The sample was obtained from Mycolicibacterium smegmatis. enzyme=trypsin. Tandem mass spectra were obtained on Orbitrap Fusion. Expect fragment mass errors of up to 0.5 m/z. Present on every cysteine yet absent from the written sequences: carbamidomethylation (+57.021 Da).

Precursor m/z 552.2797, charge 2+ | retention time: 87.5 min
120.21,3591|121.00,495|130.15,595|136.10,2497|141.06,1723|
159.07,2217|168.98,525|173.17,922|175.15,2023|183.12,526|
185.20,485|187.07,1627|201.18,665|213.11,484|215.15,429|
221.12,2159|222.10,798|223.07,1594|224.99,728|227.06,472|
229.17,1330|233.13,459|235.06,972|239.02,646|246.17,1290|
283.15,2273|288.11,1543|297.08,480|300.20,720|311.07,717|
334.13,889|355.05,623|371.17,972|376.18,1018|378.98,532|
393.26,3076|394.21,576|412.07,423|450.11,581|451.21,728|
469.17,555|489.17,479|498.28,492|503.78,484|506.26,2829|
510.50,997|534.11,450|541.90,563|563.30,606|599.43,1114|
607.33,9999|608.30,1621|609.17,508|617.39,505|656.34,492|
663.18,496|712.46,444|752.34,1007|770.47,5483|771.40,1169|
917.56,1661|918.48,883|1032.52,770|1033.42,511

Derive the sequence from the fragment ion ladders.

The precursor m/z of 552.2797 at charge 2+ translates to a neutral mass of 1102.545 Da.

The y series goes from the C-terminus, and its starting value is water plus a proton (19.018):
y1 175.15: +156.13 = R
y2 246.17: +71.02 = A
y3 393.26: +147.09 = F
y4 506.26: +113.00 = L/I
y5 607.33: +101.07 = T
y6 770.47: +163.14 = Y
y7 917.56: +147.09 = F
y8 1032.52: +114.96 = D
Subtract the last y ion from the whole peptide (MH+): 71.03 = A

Series: b; read from: N-terminus; start: a proton (1.007):
b 187.07: +186.06 = a gap (could be W, or A + D, or E + G, or S + V, in either order)
b 334.13: +147.06 = F

Sequence matched: ADFYTLFAR (theoretical mass 1102.545 Da). The steps do not tell L from I, so the letters chosen there are not shown by the ladders.

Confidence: 99%
Fragment annotation: Imm-F at 120.21 | Imm-Y at 136.10 | a2 at 159.07 | y1 at 175.15 | b2 at 187.07 | y2-NH3 at 229.17 | y2 at 246.17 | b3 at 334.13 | y3-NH3 at 376.18 | y3 at 393.26 | y3 isotope at 394.21 | y4 at 506.26 | y5 at 607.33 | y5 isotope at 608.30 | y6-H2O at 752.34 | y6 at 770.47 | y6 isotope at 771.40 | y7 at 917.56 | y7 isotope at 918.48 | y8 at 1032.52 | y8 isotope at 1033.42